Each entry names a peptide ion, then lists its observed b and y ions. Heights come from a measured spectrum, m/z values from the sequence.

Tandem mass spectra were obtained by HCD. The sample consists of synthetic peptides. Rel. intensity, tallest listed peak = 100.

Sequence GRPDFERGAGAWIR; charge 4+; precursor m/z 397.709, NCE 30
175.1190 = 44 <y1>; 214.1299 = 14 <b2>; 237.6448 = 3 <y3^2>; 288.2030 = 85 <y2>; 372.1844 = 2 <b11^3>
426.2096 = 19 <b4>; 429.7145 = 6 <b7^2>; 443.7539 = 4 <y8^2>; 458.2252 = 8 <b8^2>; 474.2823 = 49 <y3>
493.7438 = 10 <b9^2>; 510.9357 = 2 <y13^3>; 522.2545 = 100 <b10^2>; 545.3195 = 5 <y4>; 557.7731 = 48 <b11^2>
573.2780 = 2 <b5>; 581.8094 = 3 <y10^2>; 639.3229 = 4 <y11^2>; 650.8127 = 4 <b12^2>; 702.3206 = 5 <b6>

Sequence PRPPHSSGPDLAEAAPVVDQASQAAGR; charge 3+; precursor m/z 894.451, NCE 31
175.1190 = 6 <y1>; 232.1404 = 5 <y2>; 254.1611 = 24 <b2>; 303.1775 = 3 <y3>; 374.2146 = 6 <y4>
502.2732 = 3 <y5>; 514.7490 = 19 <b10^2>; 571.2911 = 14 <b11^2>; 589.3052 = 14 <y6>; 599.8124 = 38 <y12^2>
606.8096 = 29 <b12^2>; 635.3309 = 5 <y13^2>; 660.3423 = 13 <y7>; 671.3309 = 48 <b13^2>; 706.8495 = 69 <b14^2>
742.3680 = 74 <b15^2>; 759.3896 = 1 <b7>; 788.4009 = 19 <y8>; 790.8944 = 5 <b16^2>; 816.4111 = 2 <b8>
840.4286 = 7 <b17^2>; 889.9628 = 3 <b18^2>; 903.4279 = 32 <y9>; 947.4763 = 3 <b19^2>; 1002.4963 = 30 <y10>
1011.5056 = 1 <b20^2>; 1028.4908 = 8 <b10>; 1047.0242 = 1 <b21^2>; 1101.5647 = 8 <y11>; 1141.5748 = 2 <b11>
1198.6174 = 100 <y12>; 1212.6119 = 2 <b12>; 1214.5962 = 4 <y25^2>; 1269.6545 = 11 <y13>; 1340.6917 = 8 <y14>
1341.6545 = 12 <b13>; 1412.6917 = 5 <b14>; 1469.7343 = 3 <y15>; 1483.7288 = 21 <b15>

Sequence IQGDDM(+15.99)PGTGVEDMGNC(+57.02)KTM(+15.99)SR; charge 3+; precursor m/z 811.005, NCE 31
175.1190 = 4 <y1>; 242.1499 = 27 <b2>; 262.1510 = 2 <y2>; 299.1714 = 3 <b3>; 399.6835 = 3 <y6^2>
409.1864 = 3 <y3>; 485.2157 = 3 <y8^2>; 510.2341 = 10 <y4>; 529.2253 = 4 <b5>; 550.7359 = 12 <y9^2>
608.2494 = 5 <y10^2>; 672.7707 = 5 <y11^2>; 676.2607 = 4 <b6>; 750.8156 = 12 <y13^2>; 773.3134 = 4 <b7>
798.3597 = 6 <y6>; 801.3395 = 16 <y14^2>; 829.8502 = 10 <y15^2>; 830.3349 = 5 <b8>; 878.3766 = 100 <y16^2>
951.8943 = 9 <y17^2>; 969.4241 = 11 <y8>; 1009.4077 = 7 <y18^2>; 1066.9213 = 3 <y19^2>; 1095.4320 = 38 <y20^2>
1100.4646 = 10 <y9>; 1215.4915 = 4 <y10>; 1344.5341 = 8 <y11>; 1500.6239 = 6 <y13>

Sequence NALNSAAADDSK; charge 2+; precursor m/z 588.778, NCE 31
147.1128 = 48 <y1>; 186.0873 = 73 <b2>; 234.1448 = 17 <y2>; 299.1714 = 63 <b3>; 349.1718 = 12 <y3>
464.1987 = 14 <y4>; 535.2358 = 24 <y5>; 606.2729 = 33 <y6>; 677.3101 = 28 <y7>; 764.3421 = 52 <y8>
878.3850 = 100 <y9>; 991.4691 = 46 <y10>

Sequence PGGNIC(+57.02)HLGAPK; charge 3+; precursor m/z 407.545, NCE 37
147.1128 = 26 <y1>; 155.0815 = 14 <b2>; 212.1030 = 8 <b3>; 244.1656 = 100 <y2>; 311.6872 = 3 <y6^2>
315.2027 = 7 <y3>; 326.1459 = 37 <b4>; 368.6634 = 25 <b7^2>; 372.2242 = 26 <y4>; 391.7025 = 3 <y7^2>
425.2054 = 6 <b8^2>; 439.2299 = 13 <b5>; 453.7162 = 10 <b9^2>; 485.3082 = 19 <y5>; 489.2347 = 1 <b10^2>
505.2660 = 1 <y9^2>; 533.7767 = 1 <y10^2>; 599.2606 = 10 <b6>; 622.3671 = 12 <y6>; 736.3195 = 11 <b7>
782.3978 = 10 <y7>; 895.4818 = 2 <y8>; 906.4250 = 1 <b9>

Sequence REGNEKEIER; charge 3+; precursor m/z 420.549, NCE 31
175.1190 = 59 <y1>; 286.1510 = 7 <b2>; 304.1616 = 14 <y2>; 417.2456 = 54 <y3>; 422.2014 = 12 <b7^2>
457.2154 = 41 <b4>; 546.2882 = 100 <y4>; 586.2579 = 43 <b5>; 674.3832 = 10 <y5>; 714.3529 = 8 <b6>

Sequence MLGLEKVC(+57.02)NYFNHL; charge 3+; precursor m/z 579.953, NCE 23
132.1019 = 1 <y1>; 245.1318 = 18 <b2>; 265.6397 = 1 <y4^2>; 269.1608 = 2 <y2>; 302.1533 = 3 <b3>
347.1714 = 1 <y5^2>; 383.2037 = 1 <y3>; 415.2374 = 1 <b4>; 466.2406 = 1 <b8^2>; 484.2082 = 1 <y7^2>
523.2621 = 1 <b9^2>; 530.2722 = 3 <y4>; 533.7424 = 1 <y8^2>; 544.2800 = 1 <b5>; 597.7899 = 3 <y9^2>
604.7938 = 1 <b10^2>; 662.3112 = 8 <y10^2>; 672.3749 = 1 <b6>; 693.3355 = 1 <y5>; 718.8532 = 4 <y11^2>
735.3494 = 1 <b12^2>; 747.3639 = 100 <y12^2>; 771.4433 = 1 <b7>; 803.9059 = 21 <y13^2>; 807.3784 = 1 <y6>
931.4740 = 1 <b8>; 967.4091 = 2 <y7>; 1045.5168 = 1 <b9>; 1066.4774 = 2 <y8>; 1194.5724 = 1 <y9>
1323.6150 = 1 <y10>

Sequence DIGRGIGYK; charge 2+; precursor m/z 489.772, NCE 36
147.1128 = 80 <y1>; 229.1183 = 9 <b2>; 310.1761 = 19 <y2>; 335.1876 = 3 <b7^2>; 367.1976 = 20 <y3>
375.7165 = 9 <y7^2>; 432.2585 = 41 <y8^2>; 442.2408 = 14 <b4>; 480.2816 = 3 <y4>; 499.2623 = 14 <b5>
537.3031 = 9 <y5>; 612.3464 = 15 <b6>; 669.3679 = 100 <b7>; 693.4042 = 2 <y6>; 750.4257 = 70 <y7>
832.4312 = 38 <b8>

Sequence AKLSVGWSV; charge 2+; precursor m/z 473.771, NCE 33
118.0863 = 65 <y1>; 200.1394 = 36 <b2>; 205.1183 = 100 <y2>; 313.2234 = 11 <b3>; 391.1976 = 5 <y3>
400.2554 = 8 <b4>; 499.3239 = 12 <b5>; 556.3453 = 9 <b6>; 634.3195 = 1 <y6>; 742.4246 = 8 <b7>
747.4036 = 3 <y7>; 829.4567 = 6 <b8>; 875.4985 = 3 <y8>

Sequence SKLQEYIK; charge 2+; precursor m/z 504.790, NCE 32
147.1128 = 90 <y1>; 216.1343 = 55 <b2>; 260.1969 = 13 <y2>; 329.2183 = 12 <b3>; 423.2602 = 13 <y3>
461.2738 = 24 <y7^2>; 552.3028 = 22 <y4>; 586.3195 = 16 <b5>; 680.3614 = 33 <y5>; 749.3828 = 16 <b6>
793.4454 = 100 <y6>; 862.4669 = 8 <b7>

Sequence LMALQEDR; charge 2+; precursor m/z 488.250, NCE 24
175.1190 = 3 <y1>; 245.1318 = 32 <b2>; 274.1272 = 1 <y4^2>; 290.1459 = 3 <y2>; 316.1689 = 18 <b3>
330.6692 = 1 <y5^2>; 366.1878 = 3 <y6^2>; 419.1885 = 7 <y3>; 429.2530 = 2 <b4>; 431.7080 = 7 <y7^2>
547.2471 = 24 <y4>; 557.3116 = 1 <b5>; 660.3311 = 22 <y5>; 686.3542 = 1 <b6>; 731.3682 = 100 <y6>
801.3811 = 1 <b7>; 862.4088 = 15 <y7>

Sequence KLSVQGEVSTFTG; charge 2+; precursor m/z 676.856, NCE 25
177.0870 = 100 <y2>; 242.1863 = 6 <b2>; 324.1554 = 26 <y3>; 421.2425 = 8 <b8^2>; 425.2031 = 6 <y4>
428.2867 = 11 <b4>; 464.7585 = 3 <b9^2>; 512.2351 = 9 <y5>; 515.2824 = 7 <b10^2>; 556.3453 = 14 <b5>
588.8166 = 9 <b11^2>; 611.3035 = 9 <y6>; 639.3405 = 74 <b12^2>; 742.4094 = 19 <b7>; 841.4778 = 38 <b8>
925.4261 = 5 <y9>; 928.5098 = 19 <b9>; 1029.5575 = 57 <b10>; 1176.6259 = 63 <b11>

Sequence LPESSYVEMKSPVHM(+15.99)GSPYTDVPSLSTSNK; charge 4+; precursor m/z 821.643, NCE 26
147.1128 = 2 <y1>; 211.1441 = 5 <b2>; 261.1557 = 1 <y2>; 340.1867 = 3 <b3>; 348.1878 = 1 <y3>
417.2218 = 77 <y8^2>; 449.2354 = 3 <y4>; 466.7560 = 3 <y9^2>; 514.2507 = 1 <b5>; 536.2675 = 8 <y5>
625.9587 = 3 <b17^3>; 626.2999 = 5 <b11^2>; 649.3515 = 6 <y6>; 658.3096 = 2 <b18^3>; 677.3141 = 2 <b6>
704.8514 = 4 <y13^2>; 707.3370 = 1 <y20^3>; 712.6641 = 3 <b19^3>; 724.3605 = 1 <b13^2>; 736.3835 = 13 <y7>
748.3674 = 2 <y14^2>; 776.3825 = 4 <b7>; 784.6890 = 38 <b21^3>; 792.8900 = 2 <b14^2>; 833.4363 = 100 <y8>
894.9184 = 2 <b16^2>; 905.4251 = 4 <b8>; 932.5048 = 3 <y9>; 938.4344 = 6 <b17^2>; 1036.4656 = 4 <b9>
1047.5317 = 6 <y10>; 1057.4934 = 3 <y29^3>; 1068.4924 = 6 <b19^2>; 1119.0164 = 2 <b20^2>; 1124.5493 = 2 <y21^2>
1148.5793 = 4 <y11>; 1164.5605 = 2 <b10>; 1176.5298 = 24 <b21^2>; 1226.0640 = 10 <b22^2>; 1408.6954 = 2 <y13>

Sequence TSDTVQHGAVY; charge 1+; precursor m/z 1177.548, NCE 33
405.1616 = 21 <b4>; 504.2300 = 22 <b5>; 546.2671 = 86 <y5>; 674.3256 = 15 <y6>; 769.3475 = 62 <b7>
826.3690 = 59 <b8>; 897.4061 = 100 <b9>; 996.4745 = 68 <b10>